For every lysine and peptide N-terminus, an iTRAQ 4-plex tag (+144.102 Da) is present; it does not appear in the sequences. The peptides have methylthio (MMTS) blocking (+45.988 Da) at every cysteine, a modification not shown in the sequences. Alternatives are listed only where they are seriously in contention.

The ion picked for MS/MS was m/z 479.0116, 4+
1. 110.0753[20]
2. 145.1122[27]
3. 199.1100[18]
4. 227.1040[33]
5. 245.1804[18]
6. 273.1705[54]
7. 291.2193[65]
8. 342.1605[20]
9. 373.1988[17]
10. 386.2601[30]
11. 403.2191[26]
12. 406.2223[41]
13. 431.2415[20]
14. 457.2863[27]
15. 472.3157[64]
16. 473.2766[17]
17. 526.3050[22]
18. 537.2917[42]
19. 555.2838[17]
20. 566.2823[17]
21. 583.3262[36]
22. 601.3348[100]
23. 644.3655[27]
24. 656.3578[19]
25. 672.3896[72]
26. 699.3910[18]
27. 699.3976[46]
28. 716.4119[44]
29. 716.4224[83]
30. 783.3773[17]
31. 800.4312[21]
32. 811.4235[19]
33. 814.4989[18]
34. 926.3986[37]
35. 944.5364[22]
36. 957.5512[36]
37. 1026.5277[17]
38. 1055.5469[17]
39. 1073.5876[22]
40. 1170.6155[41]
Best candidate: QLASGAAPEVEPGRDK
Conf.: 99%
Chemical formula: C76[13C]6H137N23[15N]2O27; Precursor error: -4.4 ppm; Share of listed intensity explained: 53%; Bonds covered: 10 of 15; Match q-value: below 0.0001; Protein's organism: Acidithiobacillus ferrooxidans
Fragment assignments:
1. 110.0753[20] n/a
2. 145.1122[27] tag ion
3. 199.1100[18] internal PE-CO
4. 227.1040[33] internal PE
5. 245.1804[18] n/a
6. 273.1705[54] b1
7. 291.2193[65] y1
8. 342.1605[20] n/a
9. 373.1988[17] n/a
10. 386.2601[30] b2
11. 403.2191[26] n/a
12. 406.2223[41] n/a
13. 431.2415[20] n/a
14. 457.2863[27] b3
15. 472.3157[64] n/a
16. 473.2766[17] n/a
17. 526.3050[22] b4-H2O
18. 537.2917[42] y8^2+
19. 555.2838[17] n/a
20. 566.2823[17] n/a
21. 583.3262[36] b5-H2O
22. 601.3348[100] b5
23. 644.3655[27] n/a
24. 656.3578[19] n/a
25. 672.3896[72] b6
26. 699.3910[18] y5-NH3
27. 699.3976[46] n/a
28. 716.4119[44] y5
29. 716.4224[83] n/a
30. 783.3773[17] n/a
31. 800.4312[21] n/a
32. 811.4235[19] n/a
33. 814.4989[18] n/a
34. 926.3986[37] n/a
35. 944.5364[22] y7
36. 957.5512[36] n/a
37. 1026.5277[17] n/a
38. 1055.5469[17] y8-H2O
39. 1073.5876[22] y8
40. 1170.6155[41] y9

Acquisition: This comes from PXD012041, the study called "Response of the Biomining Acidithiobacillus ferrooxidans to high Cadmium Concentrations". Biological source: Acidithiobacillus ferrooxidans ATCC 53993. Sample details: strain: ATCC 53993; material: cells; itraq mix: control (114), adapted to 100 mM CdSO4 (115), 60 min shock in 75 mM CdSO4 (116). The peptides result from digestion with trypsin. Analysis was carried out on TripleTOF 5600.